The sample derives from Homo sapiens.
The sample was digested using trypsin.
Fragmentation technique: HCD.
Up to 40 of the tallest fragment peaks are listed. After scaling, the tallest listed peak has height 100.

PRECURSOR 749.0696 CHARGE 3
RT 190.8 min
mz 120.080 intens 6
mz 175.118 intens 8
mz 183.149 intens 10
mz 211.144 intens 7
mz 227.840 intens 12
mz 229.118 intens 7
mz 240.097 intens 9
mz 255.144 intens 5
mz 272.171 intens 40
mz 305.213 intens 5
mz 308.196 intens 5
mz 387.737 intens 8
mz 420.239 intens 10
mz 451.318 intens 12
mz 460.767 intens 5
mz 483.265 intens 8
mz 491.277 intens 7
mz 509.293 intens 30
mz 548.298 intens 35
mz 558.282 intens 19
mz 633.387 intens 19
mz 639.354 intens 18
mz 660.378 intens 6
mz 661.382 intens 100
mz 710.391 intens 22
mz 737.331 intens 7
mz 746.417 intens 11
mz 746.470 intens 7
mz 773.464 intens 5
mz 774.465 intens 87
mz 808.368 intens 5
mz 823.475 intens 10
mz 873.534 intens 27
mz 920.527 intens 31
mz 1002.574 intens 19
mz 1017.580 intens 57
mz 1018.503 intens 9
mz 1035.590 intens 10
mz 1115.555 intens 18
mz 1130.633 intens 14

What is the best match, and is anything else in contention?
[TMTpro]-DAGLLVEQPPLAGVAAS[Phospho]PR
Confidence: 0.99

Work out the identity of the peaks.
175.118 -> y_1 | 183.149 -> int PL-CO | 211.144 -> int PL | 229.118 -> int VE | 255.144 -> y_2-NH3 | 272.171 -> y_2 | 305.213 -> cleaved tag | 308.196 -> int PPL | 420.239 -> b_1 | 460.767 -> y_10-H3PO4++ | 483.265 -> y_5-H3PO4 | 491.277 -> b_2 | 509.293 -> y_11-H3PO4++ | 548.298 -> b_3 | 558.282 -> y_11++ | 633.387 -> a_4 | 639.354 -> y_7-H3PO4 | 661.382 -> b_4 | 710.391 -> y_8-H3PO4 | 737.331 -> y_7 | 746.470 -> a_5 | 774.465 -> b_5 | 808.368 -> y_8 | 823.475 -> y_9-H3PO4 | 873.534 -> b_6 | 920.527 -> y_10-H3PO4 | 1002.574 -> b_7 | 1017.580 -> y_11-H3PO4 | 1018.503 -> y_10 | 1115.555 -> y_11 | 1130.633 -> b_8

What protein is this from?
Nuclear factor of activated T-cells, cytoplasmic 2 (NFATC2, Q13469), residues 132 to 150.

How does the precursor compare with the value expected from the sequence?
The expected m/z is 749.0686, making the error +1.3 ppm.

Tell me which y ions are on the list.
y1, y2, y7, y8, y10 and y11.